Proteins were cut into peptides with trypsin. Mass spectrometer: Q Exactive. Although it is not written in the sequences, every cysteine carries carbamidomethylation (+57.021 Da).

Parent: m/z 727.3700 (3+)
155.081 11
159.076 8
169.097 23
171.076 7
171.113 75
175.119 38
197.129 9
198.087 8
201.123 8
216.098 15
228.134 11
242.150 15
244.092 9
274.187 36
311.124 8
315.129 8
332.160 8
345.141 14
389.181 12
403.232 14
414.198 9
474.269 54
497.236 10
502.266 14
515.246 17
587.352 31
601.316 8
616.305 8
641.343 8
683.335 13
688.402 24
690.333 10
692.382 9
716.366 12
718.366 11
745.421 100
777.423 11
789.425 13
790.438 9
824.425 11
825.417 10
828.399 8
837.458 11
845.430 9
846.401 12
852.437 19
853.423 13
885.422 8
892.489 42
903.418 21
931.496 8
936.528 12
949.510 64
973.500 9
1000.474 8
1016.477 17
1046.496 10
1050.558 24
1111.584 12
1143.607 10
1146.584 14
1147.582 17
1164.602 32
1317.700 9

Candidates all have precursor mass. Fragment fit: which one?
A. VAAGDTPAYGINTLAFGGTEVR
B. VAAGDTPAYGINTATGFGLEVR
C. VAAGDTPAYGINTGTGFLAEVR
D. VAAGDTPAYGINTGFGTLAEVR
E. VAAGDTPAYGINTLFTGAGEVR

The answer is VAAGDTPAYGINTGFGTLAEVR, option D. Ion matches (b and y): 13 for A, 14 for B, 16 for C, 18 for D and 13 for E.

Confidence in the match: 99%
Labelled peaks:
745.421 y7
171.113 b2
949.510 y9
474.269 y4
892.489 y8
175.119 y1
274.187 y2
1164.602 y11
587.352 y5
688.402 y6
1050.558 y10
169.097 int PA
903.418 b10
515.246 b6
1147.582 y11-NH3
242.150 b3
216.098 int NT
403.232 y3
345.141 int AGDT
502.266 int PAYGI
1146.584 y11-H2O
683.335 b8
846.401 b9
389.181 int PAYG
824.425 y16-H2O++
228.134 int IN
497.236 b6-H2O
244.092 int AGD
414.198 b5
198.087 int NT-H2O
315.129 int AAGD
159.076 int TG
616.305 int PAYGIN
931.496 y9-H2O
332.160 int PAY